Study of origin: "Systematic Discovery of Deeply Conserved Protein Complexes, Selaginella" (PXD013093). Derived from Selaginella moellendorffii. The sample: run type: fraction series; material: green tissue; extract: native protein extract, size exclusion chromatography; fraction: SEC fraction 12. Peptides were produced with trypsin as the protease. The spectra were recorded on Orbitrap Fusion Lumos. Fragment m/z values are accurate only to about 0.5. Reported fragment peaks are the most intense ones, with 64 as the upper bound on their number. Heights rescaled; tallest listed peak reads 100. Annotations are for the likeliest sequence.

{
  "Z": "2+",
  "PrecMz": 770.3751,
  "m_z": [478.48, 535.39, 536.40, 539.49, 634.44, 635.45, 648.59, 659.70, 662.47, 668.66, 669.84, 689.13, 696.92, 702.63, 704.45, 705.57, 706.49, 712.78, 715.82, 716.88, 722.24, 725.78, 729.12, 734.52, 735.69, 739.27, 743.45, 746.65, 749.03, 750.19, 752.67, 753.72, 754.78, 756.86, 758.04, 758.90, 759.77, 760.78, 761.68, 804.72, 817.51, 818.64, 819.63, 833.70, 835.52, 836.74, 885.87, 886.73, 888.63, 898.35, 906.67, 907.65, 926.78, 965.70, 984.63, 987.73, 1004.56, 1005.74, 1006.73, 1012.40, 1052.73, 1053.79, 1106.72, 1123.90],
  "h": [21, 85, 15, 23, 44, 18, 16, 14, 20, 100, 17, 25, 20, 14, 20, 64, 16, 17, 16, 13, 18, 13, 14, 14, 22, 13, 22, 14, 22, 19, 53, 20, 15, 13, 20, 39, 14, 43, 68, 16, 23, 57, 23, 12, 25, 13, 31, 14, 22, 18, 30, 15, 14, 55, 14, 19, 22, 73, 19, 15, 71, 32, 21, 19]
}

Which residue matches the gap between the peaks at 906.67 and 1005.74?
Spacing 99.07 -> valine (V), residue mass 99.07.

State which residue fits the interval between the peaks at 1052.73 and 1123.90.
Delta = 71.17; match: alanine (A) (residue mass 71.04).

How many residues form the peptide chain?
Its length is 15 residues.

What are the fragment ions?
- y4, 478.48
- y5 +G, 535.39
- y6 +V, 634.44
- y7 +A, 705.57
- y8 +L, 818.64
- y9 +F, 965.70
- y10 +S, 1052.73
- y11 +A, 1123.90
- y13(2+) +PD, 668.66
- b8, 835.52
- b9 +A, 906.67
- b10 +V, 1005.74
- y11-17, 1106.72
- b7-18, 704.45
- b8-18, 817.51
- b9-18, 888.63
- b10-18, 987.73
- precursor-18(2+), 761.68
- y5 13C, 536.40
- y6 13C, 635.45
- y7 13C, 706.49
- y8 13C, 819.63
- b9 13C, 907.65
- b10 13C, 1006.73
- y10 13C, 1053.79

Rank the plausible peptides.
{"FGPDASFLAVGSTDR": "very high"}

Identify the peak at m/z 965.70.
The ion y9 accounts for m/z 965.70: the last 9 residues (FLAVGSTDR), charge 1+.

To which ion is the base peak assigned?
At m/z 668.66: y13(2+), corresponding to the last 13 residues (PDASFLAVGSTDR), charge 2+.

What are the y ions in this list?
y4, y5, y6, y7, y8, y9, y10, y11 and y13.